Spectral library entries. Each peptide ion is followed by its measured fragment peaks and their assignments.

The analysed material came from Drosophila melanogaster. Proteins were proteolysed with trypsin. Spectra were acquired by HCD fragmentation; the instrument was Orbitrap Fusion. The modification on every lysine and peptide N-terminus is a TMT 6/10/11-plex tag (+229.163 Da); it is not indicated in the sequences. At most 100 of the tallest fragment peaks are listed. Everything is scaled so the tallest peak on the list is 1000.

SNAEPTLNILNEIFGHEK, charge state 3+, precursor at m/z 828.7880
- 120.081 25 imm(F)
- 167.092 17 internal GH-CO
- 171.113 31 internal PT-CO
- 181.097 59 internal PT-H2O
- 183.113 21
- 195.087 29 internal GH
- 199.107 54 internal PT
- 200.139 61 internal LN-CO
- 211.107 18
- 215.138 19 internal TL
- 216.097 18 internal NE-CO
- 226.082 26 internal NE-H2O
- 228.134 137 internal LN
- 230.170 205 whole tag
- 244.092 79 internal NE
- 267.108 18 internal HE
- 294.180 34 internal PTL-H2O
- 296.196 14
- 312.191 17 internal PTL
- 316.165 19
- 317.201 35 b1
- 321.691 124 y3++
- 324.129 15 internal GHE
- 329.181 14 internal TLN
- 332.684 27
- 339.165 14 internal LNE-H2O
- 340.149 22
- 341.217 29 internal LNI
- 342.155 27 internal FGH
- 350.202 74 y4++
- 357.176 85 internal LNE
- 364.691 20
- 376.275 292 y1
- 401.218 15
- 403.249 16 a2
- 406.210 89
- 408.223 14
- 415.215 57
- 423.736 67 y5++
- 426.233 163 internal PTLN
- 431.244 64 b2
- 448.754 16
- 462.752 135
- 471.198 20 internal FGHE
- 471.757 30
- 474.286 51 a3
- 480.278 33 y6++
- 487.307 35 y2-H2O
- 494.296 14
- 502.281 148 b3
- 505.317 357 y2
- 506.267 15
- 511.322 17
- 519.773 32
- 528.778 69
- 539.317 32 internal PTLNI
- 584.303 14
- 585.321 128
- 601.820 21 y8++
- 603.329 91 a4
- 630.322 24
- 631.323 1000 b4
- 642.376 192 y3
- 699.397 399 y4
- 728.377 42 b5
- 741.435 16
- 754.895 14
- 763.405 51
- 763.906 59
- 785.398 38
- 801.429 39
- 811.413 215 b6-H2O
- 846.466 447 y5
- 856.449 33
- 914.513 45 a7
- 924.497 31 b7-H2O
- 942.507 205 b7
- 959.549 134 y6
- 970.539 16
- 1028.555 46 a8
- 1038.541 16 b8-H2O
- 1039.530 19 b8-NH3
- 1055.547 19
- 1056.550 463 b8
- 1057.638 19
- 1070.584 30 y7-H2O
- 1088.592 74 y7
- 1141.642 19 a9
- 1169.634 109 b9
- 1185.609 20 y8-NH3
- 1202.634 140 y8
- 1213.605 18
- 1214.603 21
- 1282.717 35 b10
- 1315.718 72 y9
- 1326.694 14
- 1397.764 15
- 1525.803 26 b12
- 1526.801 27 b12 isotope
- 1543.847 16
Reliability: confident, 99%

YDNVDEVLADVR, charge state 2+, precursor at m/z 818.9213
- 136.076 21 imm(Y)
- 142.097 34
- 158.092 48 y1-NH3
- 173.149 34
- 175.119 242 y1
- 175.156 29
- 176.159 67
- 186.153 24
- 187.108 17
- 188.159 45
- 230.170 554 whole tag
- 245.076 26 internal DE
- 248.180 44
- 257.160 72 y2-NH3
- 274.187 1000 y2
- 287.191 27
- 300.154 18 internal LAD
- 315.259 45
- 330.233 20
- 331.217 28
- 343.253 62
- 344.144 18 internal VDE
- 358.228 42
- 365.238 73 a1
- 372.187 20 y3-NH3
- 376.275 148
- 386.259 23
- 389.213 21 y3
- 393.233 81 b1
- 400.275 61
- 402.254 38
- 410.259 17
- 469.296 16
- 471.312 43
- 485.364 25
- 487.307 42
- 505.318 15
- 508.259 198 b2
- 511.264 21
- 513.359 38
- 515.338 37
- 551.260 25
- 562.338 32
- 573.334 20 y5
- 584.395 24
- 594.308 28 a3
- 600.390 18
- 601.422 45
- 622.302 147 b3
- 631.360 20
- 649.370 32
- 655.318 22
- 672.403 45 y6
- 673.327 19
- 693.375 65 a4
- 699.422 69
- 706.437 16
- 721.369 90 b4
- 729.908 34
- 735.909 22
- 738.415 30
- 738.914 52
- 743.449 36
- 744.412 41
- 744.914 76
- 747.920 22
- 750.915 25
- 753.418 44
- 753.919 73
- 759.421 19
- 759.919 45
- 762.422 20
- 762.925 46
- 764.412 16
- 768.425 20
- 768.925 61
- 777.427 23
- 777.929 35
- 796.468 42
- 796.969 55
- 801.445 152 y7
- 836.398 231 b5
- 849.488 16
- 916.472 37 y8
- 937.445 51 a6
- 965.440 293 b6
- 1015.539 19 y9
- 1036.513 27 a7
- 1064.508 132 b7
- 1112.557 20 y10-NH3
- 1129.583 79 y10
- 1177.592 54 b8
- 1244.609 39 y11
- 1248.631 19 b9
- 1363.654 102 b10
- 1407.673 26
- 1461.689 15
- 1462.686 16
- 1478.710 40
- 1479.709 88
Reliability: confident, 99%